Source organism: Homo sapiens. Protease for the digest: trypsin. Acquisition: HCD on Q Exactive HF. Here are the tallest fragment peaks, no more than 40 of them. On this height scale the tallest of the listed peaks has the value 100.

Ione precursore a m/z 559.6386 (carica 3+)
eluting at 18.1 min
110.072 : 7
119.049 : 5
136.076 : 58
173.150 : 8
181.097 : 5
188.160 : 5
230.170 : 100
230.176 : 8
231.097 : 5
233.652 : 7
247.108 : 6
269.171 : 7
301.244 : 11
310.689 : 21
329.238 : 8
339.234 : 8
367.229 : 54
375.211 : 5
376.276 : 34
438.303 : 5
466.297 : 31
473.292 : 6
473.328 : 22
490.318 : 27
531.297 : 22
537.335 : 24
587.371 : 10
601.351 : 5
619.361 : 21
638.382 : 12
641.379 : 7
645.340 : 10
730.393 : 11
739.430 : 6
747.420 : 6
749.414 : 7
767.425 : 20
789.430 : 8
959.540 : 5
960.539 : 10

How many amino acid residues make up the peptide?
10 residues.

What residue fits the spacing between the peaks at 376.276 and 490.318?
The gap equals 114.042 and corresponds to asparagine (N), which has a residue mass of 114.043.

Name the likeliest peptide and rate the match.
[TMT6plex]-HVATEYQENK[TMT6plex]
Assignment confidence: 99%
Not ruled out: -

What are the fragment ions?
230.170  cleaved tag
136.076  immonium Y
367.229  b1
376.276  y1
466.297  b2
490.318  y2
537.335  b3
619.361  y3
310.689  b4-H2O²⁺
767.425  b5
638.382  b4
730.393  y4-NH3
339.234  a1
233.652  b2²⁺
749.414  b5-H2O
110.072  immonium H
269.171  b3²⁺
739.430  a5
473.292  y2-NH3
747.420  y4
601.351  y3-H2O
438.303  a2
375.211  b5-H2O²⁺
231.097  int. TE

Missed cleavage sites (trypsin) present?
No.

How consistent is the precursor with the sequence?
That is an error of +0.3 ppm, since the calculated m/z is 559.6385.